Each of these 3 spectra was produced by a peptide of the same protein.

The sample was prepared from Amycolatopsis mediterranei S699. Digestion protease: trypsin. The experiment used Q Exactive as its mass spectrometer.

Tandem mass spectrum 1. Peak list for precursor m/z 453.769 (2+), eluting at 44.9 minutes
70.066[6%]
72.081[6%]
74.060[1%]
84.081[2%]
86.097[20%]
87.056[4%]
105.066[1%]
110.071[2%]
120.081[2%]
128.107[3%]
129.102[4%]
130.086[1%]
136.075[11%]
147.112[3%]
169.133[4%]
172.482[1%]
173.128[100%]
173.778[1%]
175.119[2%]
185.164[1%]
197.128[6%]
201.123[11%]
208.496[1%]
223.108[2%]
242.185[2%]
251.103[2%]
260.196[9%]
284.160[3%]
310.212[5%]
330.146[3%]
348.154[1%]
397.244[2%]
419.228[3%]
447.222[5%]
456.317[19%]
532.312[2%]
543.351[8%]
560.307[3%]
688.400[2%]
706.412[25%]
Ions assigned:
70.066	imm. P
72.081	imm. V
84.081	imm. K-17
86.097	imm. L/I
129.102	y1-18
130.086	y1-17
136.075	imm. Y
147.112	y1
169.133	int PV-28
173.128	a2
197.128	int PV
201.123	b2
223.108	int YS-28
242.185	y2-18
251.103	int YS
260.196	y2
284.160	int SPV
310.212	int PVL
330.146	int YSP-18
348.154	int YSP
397.244	int SPVL
447.222	int YSPV
456.317	y4
543.351	y5
688.400	y6-18
706.412	y6
Ranked matches: {"SIYSPVLK": 0.99}

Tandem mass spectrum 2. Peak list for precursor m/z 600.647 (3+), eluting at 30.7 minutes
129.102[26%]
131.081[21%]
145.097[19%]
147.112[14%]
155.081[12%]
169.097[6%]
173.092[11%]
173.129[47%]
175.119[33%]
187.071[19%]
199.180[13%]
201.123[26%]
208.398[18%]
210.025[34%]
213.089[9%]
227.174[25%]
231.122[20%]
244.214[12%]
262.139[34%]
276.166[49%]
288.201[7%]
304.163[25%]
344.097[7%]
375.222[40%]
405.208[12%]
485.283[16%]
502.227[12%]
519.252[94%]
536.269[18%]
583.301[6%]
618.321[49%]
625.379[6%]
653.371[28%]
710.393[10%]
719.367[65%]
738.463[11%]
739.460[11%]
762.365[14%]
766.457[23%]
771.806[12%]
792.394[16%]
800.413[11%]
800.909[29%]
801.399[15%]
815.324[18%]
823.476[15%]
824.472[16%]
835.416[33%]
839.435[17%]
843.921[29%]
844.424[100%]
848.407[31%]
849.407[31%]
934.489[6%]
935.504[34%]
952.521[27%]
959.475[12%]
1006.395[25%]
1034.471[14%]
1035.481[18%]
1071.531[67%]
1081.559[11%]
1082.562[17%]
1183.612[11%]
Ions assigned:
169.097	int PA
173.129	a2
175.119	y1
187.071	int GE
201.123	b2
276.166	y2
375.222	b7-17(2+)
405.208	y3
485.283	b4
502.227	y4-17
519.252	y4
583.301	b11-17(2+)
618.321	y5
625.379	a6
653.371	b6
719.367	y6
738.463	a7
766.457	b7
800.413	y14(2+)
823.476	b8
835.416	y15-17(2+)
843.921	y15(2+)
848.407	y7
849.407	y7+i
952.521	b9
1034.471	y9
1035.481	y9+i
1081.559	b10
Ranked matches: {"ISQRPALGEETVNETR": 0.99}

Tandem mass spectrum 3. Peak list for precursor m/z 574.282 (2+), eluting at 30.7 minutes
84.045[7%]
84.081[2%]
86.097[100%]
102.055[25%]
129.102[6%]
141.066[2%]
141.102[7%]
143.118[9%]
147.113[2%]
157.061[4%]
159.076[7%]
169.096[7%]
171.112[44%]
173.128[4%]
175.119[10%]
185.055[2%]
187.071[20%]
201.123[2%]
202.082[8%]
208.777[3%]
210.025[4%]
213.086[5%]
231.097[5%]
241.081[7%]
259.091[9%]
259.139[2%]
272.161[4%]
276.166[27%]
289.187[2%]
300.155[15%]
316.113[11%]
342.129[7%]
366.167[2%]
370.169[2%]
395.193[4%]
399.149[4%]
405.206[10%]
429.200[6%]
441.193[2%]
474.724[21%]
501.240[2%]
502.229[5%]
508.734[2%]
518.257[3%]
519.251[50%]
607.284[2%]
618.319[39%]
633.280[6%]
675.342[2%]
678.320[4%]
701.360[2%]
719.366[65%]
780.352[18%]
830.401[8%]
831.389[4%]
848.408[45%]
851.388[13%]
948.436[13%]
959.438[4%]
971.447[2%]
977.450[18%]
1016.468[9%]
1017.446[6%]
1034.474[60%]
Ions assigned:
84.045	imm. E-18
86.097	imm. L/I
102.055	imm. E
143.118	a2
159.076	int GE-28
171.112	b2
173.128	int TV-28
175.119	y1
187.071	int GE
201.123	int TV
213.086	int ET-18
231.097	int ET
241.081	int EE-18
259.091	int EE
259.139	y2-17
272.161	a3
276.166	y2
300.155	b3
316.113	int GEE
405.206	y3
429.200	b4
501.240	y4-18
502.229	y4-17
508.734	y9-18(2+)
519.251	y4
618.319	y5
701.360	y6-18
719.366	y6
830.401	y7-18
831.389	y7-17
848.408	y7
959.438	y8-18
977.450	y8
1016.468	y9-18
1017.446	y9-17
1034.474	y9
Ranked matches: {"LGEETVNETR": 0.99}

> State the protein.
DNA-directed RNA polymerase subunit alpha (rpoA, A0A9R0NRB7).

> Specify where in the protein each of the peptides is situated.
ISQRPALGEETVNETR (3-18), LGEETVNETR (9-18), SIYSPVLK (166-173).

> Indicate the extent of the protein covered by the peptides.
7% (24 of 356 residues).